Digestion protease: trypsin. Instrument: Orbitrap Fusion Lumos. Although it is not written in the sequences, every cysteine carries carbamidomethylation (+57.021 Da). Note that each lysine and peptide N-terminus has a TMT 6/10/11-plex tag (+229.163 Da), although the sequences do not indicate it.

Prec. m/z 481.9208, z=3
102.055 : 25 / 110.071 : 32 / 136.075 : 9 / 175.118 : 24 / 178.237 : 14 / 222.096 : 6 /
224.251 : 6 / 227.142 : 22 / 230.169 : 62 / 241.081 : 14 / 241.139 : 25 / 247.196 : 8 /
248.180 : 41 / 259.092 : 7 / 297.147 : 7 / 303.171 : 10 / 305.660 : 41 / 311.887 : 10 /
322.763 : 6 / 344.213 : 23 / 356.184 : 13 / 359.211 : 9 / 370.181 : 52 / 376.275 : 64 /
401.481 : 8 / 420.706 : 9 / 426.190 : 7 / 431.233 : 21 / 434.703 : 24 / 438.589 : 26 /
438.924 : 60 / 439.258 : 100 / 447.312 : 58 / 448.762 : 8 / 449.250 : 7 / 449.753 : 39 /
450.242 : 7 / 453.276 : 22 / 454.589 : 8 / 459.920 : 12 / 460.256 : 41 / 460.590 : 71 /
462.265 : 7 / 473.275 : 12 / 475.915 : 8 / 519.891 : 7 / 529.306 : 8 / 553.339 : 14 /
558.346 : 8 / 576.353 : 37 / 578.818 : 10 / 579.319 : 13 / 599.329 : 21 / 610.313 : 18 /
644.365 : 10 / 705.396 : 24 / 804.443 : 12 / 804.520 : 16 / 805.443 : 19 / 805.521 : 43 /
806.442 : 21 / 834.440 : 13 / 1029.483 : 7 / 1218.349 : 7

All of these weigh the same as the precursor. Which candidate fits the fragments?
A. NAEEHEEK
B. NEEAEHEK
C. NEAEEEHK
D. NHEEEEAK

NHEEEEAK, choice D.

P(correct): 99%
What each peak is:
  376.275 y1
  447.312 y2
  576.353 y3
  705.396 y4
  834.440 y5
  344.213 b1
  241.139 b2²⁺
  610.313 b3
  305.660 b3²⁺
  370.181 b4²⁺
  434.703 b5²⁺
  558.346 y3-H2O
  297.147 b3-NH3²⁺
  426.190 b5-NH3²⁺
  453.276 a2
  475.915 p-H2O³⁺
  102.055 imm(E)
  110.071 imm(H)
  230.169 whole tag